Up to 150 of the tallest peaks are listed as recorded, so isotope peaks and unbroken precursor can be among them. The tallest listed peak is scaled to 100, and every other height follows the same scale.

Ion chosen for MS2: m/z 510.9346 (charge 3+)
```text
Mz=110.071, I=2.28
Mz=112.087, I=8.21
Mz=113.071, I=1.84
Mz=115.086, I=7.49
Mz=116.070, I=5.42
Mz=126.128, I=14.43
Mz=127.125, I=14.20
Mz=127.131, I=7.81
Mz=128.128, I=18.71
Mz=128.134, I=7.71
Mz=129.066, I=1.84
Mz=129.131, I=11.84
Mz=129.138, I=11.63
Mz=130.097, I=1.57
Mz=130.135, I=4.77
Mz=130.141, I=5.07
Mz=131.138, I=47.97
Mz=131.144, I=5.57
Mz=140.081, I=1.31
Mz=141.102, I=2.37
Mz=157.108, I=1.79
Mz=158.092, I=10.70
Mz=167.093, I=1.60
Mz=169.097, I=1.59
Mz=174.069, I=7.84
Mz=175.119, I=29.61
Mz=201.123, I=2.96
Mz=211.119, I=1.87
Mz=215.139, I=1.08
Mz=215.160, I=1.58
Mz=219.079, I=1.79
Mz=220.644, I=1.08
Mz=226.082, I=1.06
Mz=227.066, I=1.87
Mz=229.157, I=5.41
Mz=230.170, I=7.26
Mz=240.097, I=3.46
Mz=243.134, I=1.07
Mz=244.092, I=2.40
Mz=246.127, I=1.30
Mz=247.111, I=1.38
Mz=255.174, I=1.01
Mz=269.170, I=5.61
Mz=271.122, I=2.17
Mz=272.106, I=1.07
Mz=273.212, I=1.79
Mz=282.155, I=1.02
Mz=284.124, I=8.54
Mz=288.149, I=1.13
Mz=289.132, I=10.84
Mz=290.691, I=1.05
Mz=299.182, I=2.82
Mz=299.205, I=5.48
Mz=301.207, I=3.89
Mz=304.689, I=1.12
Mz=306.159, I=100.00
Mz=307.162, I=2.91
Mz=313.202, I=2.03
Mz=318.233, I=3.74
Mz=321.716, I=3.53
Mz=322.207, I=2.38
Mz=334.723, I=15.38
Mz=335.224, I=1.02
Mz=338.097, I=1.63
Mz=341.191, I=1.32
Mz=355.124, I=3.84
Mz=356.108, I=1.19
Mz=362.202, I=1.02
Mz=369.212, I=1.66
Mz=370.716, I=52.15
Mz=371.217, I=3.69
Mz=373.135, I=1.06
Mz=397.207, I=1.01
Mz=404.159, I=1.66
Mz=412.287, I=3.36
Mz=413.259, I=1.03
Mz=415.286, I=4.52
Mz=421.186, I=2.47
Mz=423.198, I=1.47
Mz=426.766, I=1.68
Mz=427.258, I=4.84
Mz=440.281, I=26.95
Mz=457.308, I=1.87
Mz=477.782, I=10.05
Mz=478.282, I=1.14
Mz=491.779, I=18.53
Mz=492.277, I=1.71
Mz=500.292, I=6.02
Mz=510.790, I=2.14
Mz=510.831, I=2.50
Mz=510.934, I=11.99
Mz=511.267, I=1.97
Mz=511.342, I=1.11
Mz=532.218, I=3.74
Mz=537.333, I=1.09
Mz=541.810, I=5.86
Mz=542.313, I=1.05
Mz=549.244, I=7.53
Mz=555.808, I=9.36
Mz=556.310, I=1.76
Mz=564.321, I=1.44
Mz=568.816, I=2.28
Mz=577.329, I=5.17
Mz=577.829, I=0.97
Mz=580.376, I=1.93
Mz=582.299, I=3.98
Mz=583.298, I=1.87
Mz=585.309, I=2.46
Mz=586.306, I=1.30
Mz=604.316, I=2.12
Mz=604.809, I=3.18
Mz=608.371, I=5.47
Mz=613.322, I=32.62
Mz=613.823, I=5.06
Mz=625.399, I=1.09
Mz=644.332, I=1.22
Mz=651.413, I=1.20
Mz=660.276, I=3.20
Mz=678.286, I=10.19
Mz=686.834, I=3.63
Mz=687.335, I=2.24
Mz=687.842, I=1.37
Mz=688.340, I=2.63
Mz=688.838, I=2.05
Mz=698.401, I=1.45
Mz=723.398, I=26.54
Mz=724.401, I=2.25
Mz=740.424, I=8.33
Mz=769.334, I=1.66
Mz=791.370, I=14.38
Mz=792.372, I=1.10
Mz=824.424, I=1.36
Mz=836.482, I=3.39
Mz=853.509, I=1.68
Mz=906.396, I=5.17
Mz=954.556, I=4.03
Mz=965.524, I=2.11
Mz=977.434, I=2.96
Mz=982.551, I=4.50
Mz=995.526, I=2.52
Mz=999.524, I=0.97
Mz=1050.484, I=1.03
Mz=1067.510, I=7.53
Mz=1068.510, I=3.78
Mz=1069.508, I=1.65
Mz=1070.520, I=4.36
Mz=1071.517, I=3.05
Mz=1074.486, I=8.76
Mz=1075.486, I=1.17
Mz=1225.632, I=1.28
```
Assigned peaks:
  306.16 y2
  370.72 b5 2+
  131.14 reporter ion
  613.32 b9 2+
  175.12 y1
  440.28 b2-NH3
  723.40 b5-NH3
  128.13 reporter ion
  491.78 b7 2+
  126.13 reporter ion
  791.37 y6
  127.13 reporter ion
  510.93 precursor 3+
  129.13 reporter ion
  129.14 reporter ion
  289.13 y2-NH3
  158.09 y1-NH3
  678.29 y5
  555.81 b8 2+
  1074.49 y9
  284.12 internal PAD
  740.42 b5
  112.09 imm. R-NH3
  127.13 reporter ion
  128.13 reporter ion
  549.24 y4
  230.17 whole tag
  269.17 b3-NH3 2+
  131.14 reporter ion
  608.37 b4-NH3
  229.16 b2 2+
  906.40 y7
  130.14 reporter ion
  613.82 b9 2+ isotope
  427.26 b6 2+
  130.14 reporter ion
  982.55 b7
  954.56 a7
  301.21 b1
  355.12 internal EQD-H2O
  532.22 y4-NH3
  371.22 b5 2+ isotope
  836.48 b6-NH3
  660.28 y5-H2O
  604.81 b9-NH3 2+
  977.43 y8
  307.16 y2 isotope
  421.19 y3
  244.09 internal QD
  141.10 internal PA-CO
  724.40 b5-NH3 isotope
  604.32 b9-H2O 2+
  965.52 b7-NH3
  313.20 b4 2+
  511.27 precursor 3+ isotope
  457.31 b2
  157.11 y1-H2O
  273.21 a1
  556.31 b8 2+ isotope
  492.28 b7 2+ isotope
  853.51 b6
  404.16 y3-NH3
  169.10 internal PA
  1225.63 b9
  1075.49 y9 isotope
  288.15 y2-H2O
  304.69 b4-NH3 2+
  792.37 y6 isotope
  537.33 b3-NH3
  625.40 b4
  220.64 b2-NH3 2+
  215.14 internal IE-CO
  243.13 internal IE
  373.14 internal EQD
  362.20 b5-NH3 2+
  397.21 internal PADI
Proposed peptides:
1) [+229.1629]-ARPADIEQDMR (firm, 99%)
PTMs: a TMT 6/10/11-plex tag on the N-terminus | Formula: C60[13C]4H108N19[15N]O21S | From protein: Protein hu-li tai shao (hts, Q02645) | Residues: 25-35 | Neutral mass: 1529.782 Da

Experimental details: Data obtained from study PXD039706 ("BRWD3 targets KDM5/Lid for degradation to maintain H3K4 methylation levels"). Sample organism: Drosophila melanogaster. Proteolysis was carried out with trypsin. Run on Orbitrap Fusion, fragmented with HCD.